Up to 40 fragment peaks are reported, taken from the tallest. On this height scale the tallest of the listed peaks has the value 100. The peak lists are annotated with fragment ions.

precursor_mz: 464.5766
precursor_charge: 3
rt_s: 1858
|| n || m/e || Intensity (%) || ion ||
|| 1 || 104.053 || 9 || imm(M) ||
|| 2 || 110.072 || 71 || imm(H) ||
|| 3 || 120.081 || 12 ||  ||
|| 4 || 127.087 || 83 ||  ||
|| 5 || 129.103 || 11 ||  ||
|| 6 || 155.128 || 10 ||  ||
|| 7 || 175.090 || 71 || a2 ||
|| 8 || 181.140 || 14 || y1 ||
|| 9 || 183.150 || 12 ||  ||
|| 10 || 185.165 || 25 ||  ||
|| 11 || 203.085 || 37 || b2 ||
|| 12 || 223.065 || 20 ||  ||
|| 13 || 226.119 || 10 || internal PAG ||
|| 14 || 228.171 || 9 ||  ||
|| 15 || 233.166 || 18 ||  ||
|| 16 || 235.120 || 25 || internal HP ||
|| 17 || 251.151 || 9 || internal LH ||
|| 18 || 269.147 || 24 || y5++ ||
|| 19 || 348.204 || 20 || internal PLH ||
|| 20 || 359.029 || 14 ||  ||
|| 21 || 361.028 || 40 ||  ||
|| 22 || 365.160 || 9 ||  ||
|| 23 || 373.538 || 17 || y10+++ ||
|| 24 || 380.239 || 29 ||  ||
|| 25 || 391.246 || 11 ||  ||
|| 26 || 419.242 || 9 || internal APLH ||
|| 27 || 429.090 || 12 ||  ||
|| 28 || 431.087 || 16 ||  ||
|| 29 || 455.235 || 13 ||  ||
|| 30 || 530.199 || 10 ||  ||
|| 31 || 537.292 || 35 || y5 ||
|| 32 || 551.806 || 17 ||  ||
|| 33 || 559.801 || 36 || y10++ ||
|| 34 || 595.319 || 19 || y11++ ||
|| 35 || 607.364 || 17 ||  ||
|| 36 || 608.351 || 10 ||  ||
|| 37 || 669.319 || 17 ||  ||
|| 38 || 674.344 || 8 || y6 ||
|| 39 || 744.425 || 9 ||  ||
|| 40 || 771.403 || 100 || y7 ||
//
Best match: AMAPLHPHPAGMR[Label:13C(6)] 0.99
Mods: a heavy SILAC label on R13
Chemical formula: C54[13C]6H96N20O14S2
Precursor mass error: +1.6 ppm
Backbone bonds with an ion: 6 of 12
Protein match: Polymerase delta-interacting protein 3 (POLDIP3, Q9BY77)
Observed mass: 1390.708 Da
Stretches of unproven order: A1-M2, P4-H6, P9-M12

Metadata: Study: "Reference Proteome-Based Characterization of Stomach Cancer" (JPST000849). Organism: Homo sapiens. Sample conditions: strain: SNU-1; material: cells; health: stomach cancer; fraction: fraction 7. The digesting enzyme was trypsin. MS instrument: Q Exactive | fragmentation: HCD.